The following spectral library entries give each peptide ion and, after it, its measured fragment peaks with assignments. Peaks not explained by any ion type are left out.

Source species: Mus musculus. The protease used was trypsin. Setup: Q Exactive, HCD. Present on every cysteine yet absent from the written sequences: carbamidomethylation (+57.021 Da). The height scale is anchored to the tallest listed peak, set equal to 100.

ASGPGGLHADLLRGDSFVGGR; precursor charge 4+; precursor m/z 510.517
627.660|100.0 <y(19)^3+>
750.388|90.2 <y(14)^2+>
608.654|67.2 <y(18)^3+>
588.824|60.9 <y(11)^2+>
681.861|51.8 <y(13)^2+>
863.953|48.0 <y(17)^2+>
576.306|47.9 <y(17)^3+>
622.329|37.1 <y(6)>
500.595|36.1 <y(14)^3+>
646.338|34.6 <y(12)^2+>
456.743|33.2 <y(18)^4+>
456.994|29.3 <y(18)^4+ isotope>
656.674|25.3 <y(20)^3+>
289.162|24.8 <y(3)>
159.076|23.6 <b(2)>
175.119|21.3 <y(1)>
388.229|14.2 <y(4)>
212.102|14.0 <int. GPG>
672.855|13.5 <y(13)-H2O^2+>
Confidence in the match: near certain